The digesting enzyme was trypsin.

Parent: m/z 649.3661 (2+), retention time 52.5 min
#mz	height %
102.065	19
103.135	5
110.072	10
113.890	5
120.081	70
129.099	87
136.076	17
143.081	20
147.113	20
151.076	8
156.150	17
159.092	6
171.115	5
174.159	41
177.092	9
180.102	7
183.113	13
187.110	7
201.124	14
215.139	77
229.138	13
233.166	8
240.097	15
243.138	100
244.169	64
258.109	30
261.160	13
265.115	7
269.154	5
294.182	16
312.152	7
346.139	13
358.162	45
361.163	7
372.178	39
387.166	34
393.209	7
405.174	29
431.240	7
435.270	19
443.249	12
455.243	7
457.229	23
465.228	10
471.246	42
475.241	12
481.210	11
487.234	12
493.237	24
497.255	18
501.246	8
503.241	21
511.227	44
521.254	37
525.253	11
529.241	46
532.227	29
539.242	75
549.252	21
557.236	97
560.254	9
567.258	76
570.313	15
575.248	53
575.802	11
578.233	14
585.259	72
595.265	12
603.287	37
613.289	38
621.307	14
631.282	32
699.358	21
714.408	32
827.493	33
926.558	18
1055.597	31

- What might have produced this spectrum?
  LEEVIDEIIPK 0.95

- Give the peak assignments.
  y1 (147.11), a2 (215.14), b2 (243.14), y2 (244.17), int EEV (358.16), b3 (372.18), a4 (443.25), int EVID (457.23), b4 (471.25), b6 (699.36), y6 (714.41), y7 (827.49), y8 (926.56), y9 (1055.60)

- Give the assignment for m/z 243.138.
  For m/z 243.138, the assignment is b2: the first 2 residues (LE), charge 1+.